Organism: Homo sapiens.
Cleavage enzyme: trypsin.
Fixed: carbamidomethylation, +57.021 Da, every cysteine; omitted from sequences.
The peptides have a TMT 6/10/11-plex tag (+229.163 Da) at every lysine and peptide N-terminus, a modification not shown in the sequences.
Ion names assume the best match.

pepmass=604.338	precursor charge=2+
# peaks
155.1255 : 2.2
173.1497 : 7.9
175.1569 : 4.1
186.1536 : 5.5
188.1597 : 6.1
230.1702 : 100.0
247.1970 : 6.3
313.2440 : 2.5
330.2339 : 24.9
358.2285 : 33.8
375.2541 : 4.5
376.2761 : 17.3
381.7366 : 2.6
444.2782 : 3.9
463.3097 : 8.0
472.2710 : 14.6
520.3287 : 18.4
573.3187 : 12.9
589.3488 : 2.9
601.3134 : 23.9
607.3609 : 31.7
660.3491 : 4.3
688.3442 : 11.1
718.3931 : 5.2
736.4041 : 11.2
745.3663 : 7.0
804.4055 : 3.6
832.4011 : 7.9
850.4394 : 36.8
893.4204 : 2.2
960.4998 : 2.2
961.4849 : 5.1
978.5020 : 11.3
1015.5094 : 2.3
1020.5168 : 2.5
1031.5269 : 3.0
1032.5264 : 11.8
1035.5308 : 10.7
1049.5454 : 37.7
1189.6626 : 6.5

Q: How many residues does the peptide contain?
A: It has 7 residues.

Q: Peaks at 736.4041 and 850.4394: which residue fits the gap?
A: The separation is 114.0353, consistent with asparagine (N) at residue mass 114.0429.

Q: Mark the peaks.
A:
m/z 376.2761: y1 +K
m/z 463.3097: y2 +S
m/z 520.3287: y3 +G
m/z 607.3609: y4 +S
m/z 736.4041: y5 +E
m/z 850.4394: y6 +N
m/z 358.2285: b1 +Q
m/z 472.2710: b2 +N
m/z 601.3134: b3 +E
m/z 688.3442: b4 +S
m/z 745.3663: b5 +G
m/z 832.4011: b6 +S
m/z 589.3488: y4-H2O
m/z 718.3931: y5-H2O
m/z 330.2339: a1
m/z 444.2782: a2
m/z 573.3187: a3
m/z 660.3491: a4
m/z 804.4055: a6
m/z 230.1702: cleaved tag

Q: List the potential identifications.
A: QNESGSK [near certain]

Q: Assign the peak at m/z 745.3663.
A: m/z 745.3663 is b5: the first 5 residues (QNESG), charge 1+.

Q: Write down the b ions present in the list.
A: b1, b2, b3, b4, b5 and b6.